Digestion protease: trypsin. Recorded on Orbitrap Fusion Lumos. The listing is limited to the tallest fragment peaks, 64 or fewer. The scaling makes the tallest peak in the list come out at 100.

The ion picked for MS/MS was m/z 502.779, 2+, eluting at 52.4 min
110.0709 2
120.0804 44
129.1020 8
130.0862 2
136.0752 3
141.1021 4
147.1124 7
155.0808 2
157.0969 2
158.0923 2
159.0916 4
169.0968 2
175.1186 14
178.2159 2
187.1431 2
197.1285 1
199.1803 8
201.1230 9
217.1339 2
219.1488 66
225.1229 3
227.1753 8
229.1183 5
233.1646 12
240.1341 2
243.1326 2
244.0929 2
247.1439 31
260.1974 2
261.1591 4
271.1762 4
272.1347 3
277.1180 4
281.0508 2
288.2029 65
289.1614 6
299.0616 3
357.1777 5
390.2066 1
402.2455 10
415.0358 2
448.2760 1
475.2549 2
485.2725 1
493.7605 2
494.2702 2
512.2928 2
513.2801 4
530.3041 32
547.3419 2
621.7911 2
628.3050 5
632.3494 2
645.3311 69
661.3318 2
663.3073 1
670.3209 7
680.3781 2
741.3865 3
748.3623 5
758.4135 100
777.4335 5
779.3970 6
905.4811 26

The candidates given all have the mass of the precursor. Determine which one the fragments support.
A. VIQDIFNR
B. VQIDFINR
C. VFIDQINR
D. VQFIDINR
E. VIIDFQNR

Answer: C
Count of matched b and y ions: 3 for A, 5 for B, 9 for C, 5 for D and 3 for E.

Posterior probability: 99%
Ions assigned:
- 120.0804: F immonium
- 158.0923: y1-NH3
- 175.1186: y1
- 201.1230: int ID-CO
- 219.1488: a2
- 229.1183: int ID
- 233.1646: int FI-CO
- 244.0929: int DQ
- 247.1439: b2
- 261.1591: int FI
- 272.1347: y2-NH3
- 289.1614: y2
- 357.1777: int IDQ
- 402.2455: y3
- 475.2549: b4
- 494.2702: precursor-NH3++
- 512.2928: y4-H2O
- 513.2801: y4-NH3
- 530.3041: y4
- 628.3050: y5-NH3
- 645.3311: y5
- 741.3865: y6-NH3
- 758.4135: y6
- 905.4811: y7